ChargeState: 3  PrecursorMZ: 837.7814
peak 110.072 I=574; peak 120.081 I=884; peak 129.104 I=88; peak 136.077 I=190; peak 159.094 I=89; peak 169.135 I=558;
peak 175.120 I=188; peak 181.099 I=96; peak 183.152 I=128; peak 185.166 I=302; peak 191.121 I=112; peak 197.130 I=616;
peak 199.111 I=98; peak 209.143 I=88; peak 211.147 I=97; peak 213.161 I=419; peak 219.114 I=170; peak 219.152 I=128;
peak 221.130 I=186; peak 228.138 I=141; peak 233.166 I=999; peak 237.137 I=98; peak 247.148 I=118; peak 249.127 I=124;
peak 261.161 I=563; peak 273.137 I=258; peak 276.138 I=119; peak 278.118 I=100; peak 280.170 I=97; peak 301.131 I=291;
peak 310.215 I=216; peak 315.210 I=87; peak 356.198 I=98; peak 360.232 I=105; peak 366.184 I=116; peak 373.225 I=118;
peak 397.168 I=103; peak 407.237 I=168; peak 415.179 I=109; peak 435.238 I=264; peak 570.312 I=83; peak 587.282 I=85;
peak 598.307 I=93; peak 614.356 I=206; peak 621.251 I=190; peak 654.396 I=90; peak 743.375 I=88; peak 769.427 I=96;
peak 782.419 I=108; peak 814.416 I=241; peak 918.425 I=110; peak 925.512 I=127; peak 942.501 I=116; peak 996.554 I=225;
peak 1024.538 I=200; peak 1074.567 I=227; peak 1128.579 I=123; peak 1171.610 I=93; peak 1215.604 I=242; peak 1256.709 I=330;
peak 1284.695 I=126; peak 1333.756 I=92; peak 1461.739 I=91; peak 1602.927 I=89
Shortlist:
1) IFAGVDVTRDPIPVLPTVHYNMG (more likely than not, 75%)
Precursor neutral mass: 2510.322 Da
Labelled peaks:
110.072  immonium H
120.081  immonium F
136.077  immonium Y
228.138  internal AGV
233.166  a2
261.161  b2
276.138  internal FAG
310.215  internal IPV
435.238  internal PTVH
621.251  y5
918.425  y8
942.501  b9-17
1074.567  b10
1171.610  b11
1256.709  a12
1284.695  b12

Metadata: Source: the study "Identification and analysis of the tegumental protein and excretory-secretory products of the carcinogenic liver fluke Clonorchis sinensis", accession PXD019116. Species in the dataset: Rattus norvegicus and Clonorchis sinensis. Proteome characterisation of adult Clonorchis sinensis liver flukes, a carcinogenic parasite, to find excretory-secretory products, tegument proteins and outer surface proteins. Three fractions were each analysed once: 6-h culture supernatant, sequentially extracted tegument, and surface-biotinylated proteins purified by streptavidin. Experimental condition: time: adult stage. Protease for the digest: trypsin. Acquired on LTQ Orbitrap Elite.